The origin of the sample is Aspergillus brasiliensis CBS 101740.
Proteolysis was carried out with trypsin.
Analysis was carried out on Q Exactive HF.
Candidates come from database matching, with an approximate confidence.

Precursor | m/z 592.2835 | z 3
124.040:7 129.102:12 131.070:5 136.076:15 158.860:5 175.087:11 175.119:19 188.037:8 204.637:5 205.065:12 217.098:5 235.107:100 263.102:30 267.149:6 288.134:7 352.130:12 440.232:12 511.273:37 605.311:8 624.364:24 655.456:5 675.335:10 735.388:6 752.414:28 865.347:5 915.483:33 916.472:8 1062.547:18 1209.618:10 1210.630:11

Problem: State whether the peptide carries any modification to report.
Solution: Yes. Modification entry: oxidation on M5.

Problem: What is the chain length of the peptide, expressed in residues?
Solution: 14 residues.

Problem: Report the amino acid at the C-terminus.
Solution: That is arginine (R).

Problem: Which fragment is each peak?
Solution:
* 175.12 = y(1)
* 440.23 = y(3)
* 511.27 = y(4)
* 752.41 = y(6)
* 915.48 = y(7)
* 1062.55 = y(8)
* 1209.62 = y(9)
* 605.31 = y(9)²⁺
* 263.10 = b(2)
* 735.39 = y(6)-NH3
* 235.11 = a(2)
* 205.07 = int. GM(+15.99)
* 352.13 = int. GM(+15.99)F
* 136.08 = imm. Y
* 1210.63 = y(9)+i

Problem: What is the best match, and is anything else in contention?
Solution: DFVGM(+15.99)FFYQIAQHR - confident